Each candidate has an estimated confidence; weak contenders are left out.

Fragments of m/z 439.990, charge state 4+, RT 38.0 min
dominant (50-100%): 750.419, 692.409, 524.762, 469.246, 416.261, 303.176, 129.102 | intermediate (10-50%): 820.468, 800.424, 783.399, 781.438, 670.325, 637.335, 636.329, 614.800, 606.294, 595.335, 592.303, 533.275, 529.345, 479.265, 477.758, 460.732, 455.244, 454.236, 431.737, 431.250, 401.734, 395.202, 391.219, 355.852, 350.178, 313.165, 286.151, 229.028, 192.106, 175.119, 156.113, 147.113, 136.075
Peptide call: KRDAESIHQYLLQR
Confidence in the match: almost certain
Molecular formula: C76H125N25O23
Matched intensity: 59%
Backbone bonds with an ion: 7 of 13
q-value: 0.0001
Protein: Puromycin-sensitive aminopeptidase (NPEPPS, P55786)
Location: 899-912
Neutral mass: 1755.931 Da
Order taken from the database: K1-I7
Ions assigned:
* 416.261 = y3
* 692.409 = y5
* 469.246 = b8^2
* 303.176 = y2
* 524.762 = b9-17^2
* 136.075 = immonium Y
* 529.345 = y4
* 533.275 = b9^2
* 175.119 = y1
* 606.294 = b10-17^2
* 783.399 = b7-17
* 313.165 = b8^3
* 820.468 = y6
* 614.800 = b10^2
* 460.732 = b8-17^2
* 355.852 = b9^3
* 192.106 = b3-17^2
* 800.424 = b7
* 479.265 = y7^2
* 286.151 = y2-17
* 454.236 = b4-17

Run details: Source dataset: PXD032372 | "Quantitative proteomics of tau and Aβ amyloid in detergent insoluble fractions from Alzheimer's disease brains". This sample is of Homo sapiens origin. Recorded for this sample: material: frontal cortex; clinical group: Alzheimer's disease. Cleaved with Lys-N. Spectra from Orbitrap Eclipse, fragmentation method HCD.